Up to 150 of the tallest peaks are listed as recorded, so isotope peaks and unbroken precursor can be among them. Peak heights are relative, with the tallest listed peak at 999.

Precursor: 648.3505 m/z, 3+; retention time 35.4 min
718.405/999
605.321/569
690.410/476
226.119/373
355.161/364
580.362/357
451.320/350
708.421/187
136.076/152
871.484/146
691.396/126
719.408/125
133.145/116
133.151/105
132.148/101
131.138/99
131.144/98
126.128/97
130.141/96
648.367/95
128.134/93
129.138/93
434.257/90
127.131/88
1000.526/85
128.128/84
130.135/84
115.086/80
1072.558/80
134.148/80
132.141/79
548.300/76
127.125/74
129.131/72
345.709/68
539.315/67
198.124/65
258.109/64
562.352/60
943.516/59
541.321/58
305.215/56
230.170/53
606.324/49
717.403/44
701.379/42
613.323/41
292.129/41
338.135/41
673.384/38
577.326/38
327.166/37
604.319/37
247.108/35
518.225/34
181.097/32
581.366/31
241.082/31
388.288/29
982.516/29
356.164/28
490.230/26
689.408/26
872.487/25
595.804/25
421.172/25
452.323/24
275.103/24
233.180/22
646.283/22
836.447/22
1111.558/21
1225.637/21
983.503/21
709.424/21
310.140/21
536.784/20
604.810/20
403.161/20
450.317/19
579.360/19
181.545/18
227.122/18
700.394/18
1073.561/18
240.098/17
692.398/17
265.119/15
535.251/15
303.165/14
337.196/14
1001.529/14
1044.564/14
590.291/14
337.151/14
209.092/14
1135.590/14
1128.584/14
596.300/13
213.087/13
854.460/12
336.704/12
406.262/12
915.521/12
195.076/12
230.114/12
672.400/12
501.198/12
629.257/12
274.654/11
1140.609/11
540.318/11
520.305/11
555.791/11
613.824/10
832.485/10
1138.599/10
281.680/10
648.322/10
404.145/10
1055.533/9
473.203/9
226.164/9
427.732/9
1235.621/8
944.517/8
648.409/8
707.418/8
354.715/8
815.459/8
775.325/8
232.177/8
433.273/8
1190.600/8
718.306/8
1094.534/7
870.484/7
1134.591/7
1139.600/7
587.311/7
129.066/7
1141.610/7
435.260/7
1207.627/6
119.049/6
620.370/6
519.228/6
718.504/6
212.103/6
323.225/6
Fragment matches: 126.128 [tag reporter], 127.125 [tag reporter], 127.131 [tag reporter], 128.128 [tag reporter], 128.134 [tag reporter], 129.131 [tag reporter], 129.138 [tag reporter], 130.135 [tag reporter], 130.141 [tag reporter], 131.138 [tag reporter], 131.144 [tag reporter], 132.141 [tag reporter], 132.148 [tag reporter], 133.145 [tag reporter], 133.151 [tag reporter], 134.148 [tag reporter], 136.076 [Imm-Y], 198.124 [PQ-CO internal], 226.119 [PQ internal], 226.164 [y1^2], 227.122 [PQ internal+i], 230.114 [QE-CO internal], 240.098 [QE-H2O internal], 258.109 [QE internal], 281.680 [y2-H2O^2], 292.129 [YQ internal], 305.215 [intact tag], 337.151 [PQE-H2O internal], 345.709 [y3-H2O^2], 354.715 [y3^2], 355.161 [PQE internal], 356.164 [PQE internal+i], 403.161 [QEY-H2O internal], 406.262 [a1], 421.172 [QEY internal], 427.732 [y4-NH3^2], 434.257 [b1], 435.260 [b1+i], 451.320 [y1], 452.323 [y1+i], 518.225 [PQEY internal], 519.228 [PQEY internal+i], 520.305 [a2], 548.300 [b2], 555.791 [y6-H2O^2], 562.352 [y2-H2O], 577.326 [a3], 580.362 [y2], 581.366 [y2+i], 587.311 [b3-H2O], 604.319 [y7-H2O^2], 604.810 [y7-NH3^2], 605.321 [b3], 606.324 [b3+i], 613.323 [y7^2], 613.824 [y7^2+i], 646.283 [PQEYQ internal], 690.410 [y3-H2O], 691.396 [y3-NH3], 692.398 [y3-NH3+i], 700.394 [b4-H2O], 701.379 [b4-NH3], 708.421 [y3], 709.424 [y3+i], 718.405 [b4], 719.408 [b4+i], 775.325 [PQEYQE internal], 815.459 [b5], 854.460 [y4-NH3], 871.484 [y4], 872.487 [y4+i], 915.521 [a6], 943.516 [b6], 944.517 [b6+i], 982.516 [y5-H2O], 983.503 [y5-NH3], 1000.526 [y5], 1001.529 [y5+i], 1044.564 [a7], 1055.533 [b7-NH3], 1072.558 [b7], 1073.561 [b7+i], 1111.558 [y6-NH3], 1128.584 [y6], 1207.627 [y7-H2O], 1225.637 [y7], 1235.621 [b8]
Top candidate: (tmtpro)-ENGLPQEYQEK(tmtpro), almost certain, 99%
Modifications: a TMTpro tag on the N-terminus and a TMTpro tag on K11 | Formula: C73[13C]14H137N17[15N]4O28 | Share of listed intensity explained: 85% | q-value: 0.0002 | Taxon: Mus musculus | Precursor neutral mass: 1942.030 Da | Order not fixed by the main ion series: none

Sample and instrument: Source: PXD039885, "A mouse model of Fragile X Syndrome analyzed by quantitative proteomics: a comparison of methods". The sample under study is from Mus musculus. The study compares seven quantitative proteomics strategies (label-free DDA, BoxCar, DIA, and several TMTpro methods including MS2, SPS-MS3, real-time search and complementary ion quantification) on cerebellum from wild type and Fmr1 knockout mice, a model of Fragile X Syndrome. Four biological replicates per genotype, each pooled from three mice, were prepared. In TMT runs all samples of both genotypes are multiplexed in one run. Sample conditions: material: cerebellum; tmt mix: wild type and Fmr1 knockout. Cleavage enzyme: trypsin. For these measurements the instrument was Orbitrap Eclipse and fragmentation was done by HCD.